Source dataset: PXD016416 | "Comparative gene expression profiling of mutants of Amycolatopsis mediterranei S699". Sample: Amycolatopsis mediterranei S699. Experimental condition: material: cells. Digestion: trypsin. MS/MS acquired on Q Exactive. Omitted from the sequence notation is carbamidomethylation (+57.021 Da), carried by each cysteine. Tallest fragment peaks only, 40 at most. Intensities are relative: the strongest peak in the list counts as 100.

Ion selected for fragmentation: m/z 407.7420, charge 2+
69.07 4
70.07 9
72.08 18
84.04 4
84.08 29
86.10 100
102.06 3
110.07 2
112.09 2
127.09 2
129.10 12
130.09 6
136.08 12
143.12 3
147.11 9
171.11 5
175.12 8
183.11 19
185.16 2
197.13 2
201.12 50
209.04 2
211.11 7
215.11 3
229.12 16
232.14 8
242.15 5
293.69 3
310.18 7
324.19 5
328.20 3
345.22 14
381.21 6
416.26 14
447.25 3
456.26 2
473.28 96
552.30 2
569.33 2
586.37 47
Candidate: EVIGALGR (0.99)
PTMs: none
Chemical formula: C35H63N11O11
Precursor mass error: -1.7 ppm
Explained intensity: 77%
Bond coverage: 6 of 7
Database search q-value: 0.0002
From protein: BFN domain-containing protein (RAM_25395, A0A9R0NZI2)
Protein's organism: Amycolatopsis mediterranei
Neutral mass: 813.469 Da
Stretches of unproven order: E1-V2
Annotated peaks: {"72.08": "imm. V", "84.04": "imm. E-H2O", "86.10": "imm. L/I", "102.06": "a1", "112.09": "imm. R-NH3", "143.12": "int IG-CO", "171.11": "int IG", "175.12": "y1", "201.12": "a2", "211.11": "b2-H2O", "215.11": "y2-NH3", "229.12": "b2", "232.14": "y2", "242.15": "int IGA", "293.69": "y6(2+)", "324.19": "b3-H2O", "328.20": "y3-NH3", "345.22": "y3", "381.21": "b4-H2O", "416.26": "y4", "456.26": "y5-NH3", "473.28": "y5", "569.33": "y6-NH3", "586.37": "y6"}